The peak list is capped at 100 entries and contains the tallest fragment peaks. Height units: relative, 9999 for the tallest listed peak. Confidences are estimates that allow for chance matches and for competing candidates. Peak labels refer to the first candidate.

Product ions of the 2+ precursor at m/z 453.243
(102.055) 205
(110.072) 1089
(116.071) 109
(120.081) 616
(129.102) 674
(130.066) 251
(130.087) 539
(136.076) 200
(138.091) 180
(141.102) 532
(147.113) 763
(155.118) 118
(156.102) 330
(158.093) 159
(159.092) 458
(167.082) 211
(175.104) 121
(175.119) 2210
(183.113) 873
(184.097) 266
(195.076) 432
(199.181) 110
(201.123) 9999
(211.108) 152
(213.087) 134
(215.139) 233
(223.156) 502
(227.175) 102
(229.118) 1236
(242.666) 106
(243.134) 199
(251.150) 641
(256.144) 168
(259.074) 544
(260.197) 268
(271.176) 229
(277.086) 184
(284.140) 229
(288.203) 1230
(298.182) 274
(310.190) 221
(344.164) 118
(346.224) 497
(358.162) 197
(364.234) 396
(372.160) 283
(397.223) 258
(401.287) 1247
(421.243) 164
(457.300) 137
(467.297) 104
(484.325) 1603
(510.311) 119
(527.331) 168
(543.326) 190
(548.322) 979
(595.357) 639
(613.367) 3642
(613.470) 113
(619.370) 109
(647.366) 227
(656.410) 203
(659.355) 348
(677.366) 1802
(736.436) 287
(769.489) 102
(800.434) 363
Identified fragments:
175.12  y1 +R
288.20  y2 +L
401.29  y3 +L
548.32  y4 +M[Oxidation]
677.37  y5 +E
229.12  b2 +DL
358.16  b3 +E
158.09  y1-NH3
271.18  y2-NH3
484.33  y4-CH4SO
613.37  y5-CH4SO
659.36  y5-H2O
211.11  b2-H2O
201.12  a2
421.24  precursor-CH4SO++
199.18  internal-LL-CO
215.14  internal-LE-CO
227.18  internal-LL
243.13  internal-LE
259.07  internal-EM[Oxidation]-H2O
277.09  internal-EM[Oxidation]
102.06  immonium E
Peptide: DLEM[Oxidation]LLR
Match probability: 0.99
Other contenders: nothing close
Modifications: oxidation on M4; Theoretical neutral mass: 904.4688 Da; Matched intensity: 65%; Backbone bonds with an ion: 5 of 6; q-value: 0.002; Observed mass: 904.471 Da; Stretches of unproven order: D1-L2

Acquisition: Source species: Salmo salar. Naive Atlantic salmon were challenged with the amoeba Paramoeba perurans, the cause of amoebic gill disease, and gill and serum were sampled from unchallenged controls and at 2, 3, 4, 7, 9, 11 and 14 days post-inoculation (four fish per timepoint). Label-free proteomics compared each timepoint with naive controls to characterise the early host immune response. This deposit holds serum runs only. Sample conditions: material: blood serum. Peptides were generated by digestion with trypsin. Fragmentation was carried out by HCD, with Q Exactive as the instrument.